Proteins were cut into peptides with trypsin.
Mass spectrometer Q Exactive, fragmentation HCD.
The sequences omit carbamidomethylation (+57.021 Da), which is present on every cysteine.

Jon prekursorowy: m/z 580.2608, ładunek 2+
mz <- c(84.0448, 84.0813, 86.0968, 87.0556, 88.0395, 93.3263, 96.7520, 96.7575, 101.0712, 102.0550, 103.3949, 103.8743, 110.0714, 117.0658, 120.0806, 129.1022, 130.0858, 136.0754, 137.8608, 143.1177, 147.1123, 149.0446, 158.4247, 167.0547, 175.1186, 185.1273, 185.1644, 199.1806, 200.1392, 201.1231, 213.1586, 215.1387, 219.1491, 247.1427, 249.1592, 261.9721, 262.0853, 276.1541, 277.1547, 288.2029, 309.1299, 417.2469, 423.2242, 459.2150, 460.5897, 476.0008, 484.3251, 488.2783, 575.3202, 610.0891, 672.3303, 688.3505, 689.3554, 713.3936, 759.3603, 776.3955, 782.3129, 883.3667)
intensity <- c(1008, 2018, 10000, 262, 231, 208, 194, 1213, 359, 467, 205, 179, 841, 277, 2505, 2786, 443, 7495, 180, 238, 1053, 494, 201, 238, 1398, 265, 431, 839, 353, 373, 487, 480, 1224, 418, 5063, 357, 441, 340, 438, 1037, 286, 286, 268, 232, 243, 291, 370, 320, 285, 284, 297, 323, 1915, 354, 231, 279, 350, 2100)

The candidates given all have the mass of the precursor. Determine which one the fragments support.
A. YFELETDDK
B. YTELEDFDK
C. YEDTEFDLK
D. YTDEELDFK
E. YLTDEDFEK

E

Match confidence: 0.98
Identified fragments:
- immonium L/I, 86.0968
- immonium Y, 136.0754
- a2, 249.1592
- y1-H2O, 129.1022
- immonium F, 120.0806
- y7, 883.3667
- immonium K-NH3, 84.0813
- y1, 147.1123
- immonium E-H2O, 84.0448
- int. LT, 215.1387
- immonium E, 102.0550
- y1-NH3, 130.0858
- b2, 277.1547
- y6, 782.3129
- y2, 276.1541
- y3, 423.2242
- immonium D, 88.0395